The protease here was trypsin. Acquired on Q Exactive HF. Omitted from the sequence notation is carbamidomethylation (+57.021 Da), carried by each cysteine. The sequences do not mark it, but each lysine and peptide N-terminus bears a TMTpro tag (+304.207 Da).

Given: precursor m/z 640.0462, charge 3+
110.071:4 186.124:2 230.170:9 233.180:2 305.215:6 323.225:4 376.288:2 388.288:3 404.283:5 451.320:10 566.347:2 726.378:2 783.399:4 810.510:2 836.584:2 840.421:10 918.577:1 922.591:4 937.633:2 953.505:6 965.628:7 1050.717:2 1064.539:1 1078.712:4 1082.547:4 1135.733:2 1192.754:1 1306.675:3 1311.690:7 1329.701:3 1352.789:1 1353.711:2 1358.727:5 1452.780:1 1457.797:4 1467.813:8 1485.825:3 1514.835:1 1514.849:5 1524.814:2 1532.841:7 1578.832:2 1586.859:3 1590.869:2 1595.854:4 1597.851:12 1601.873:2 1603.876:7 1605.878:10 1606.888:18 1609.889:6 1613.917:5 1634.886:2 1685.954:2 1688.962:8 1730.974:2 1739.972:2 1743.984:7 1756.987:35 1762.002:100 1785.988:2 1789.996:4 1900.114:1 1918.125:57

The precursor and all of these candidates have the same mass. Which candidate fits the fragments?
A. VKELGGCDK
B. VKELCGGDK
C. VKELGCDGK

A, VKELGGCDK. Matched b and y ion counts: 16 for A, 12 for B and 12 for C.

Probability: 99%
Peak annotations: 305.22 -> intact tag | 376.29 -> a1 | 404.28 -> b1 | 451.32 -> y1 | 566.35 -> y2 | 726.38 -> y3 | 783.40 -> y4 | 836.58 -> b2 | 840.42 -> y5 | 937.63 -> a3 | 953.51 -> y6 | 965.63 -> b3 | 1050.72 -> a4 | 1064.54 -> y7-H2O | 1078.71 -> b4 | 1082.55 -> y7 | 1135.73 -> b5 | 1192.75 -> b6 | 1352.79 -> b7 | 1467.81 -> b8 | 1514.85 -> y8 | 1918.13 -> p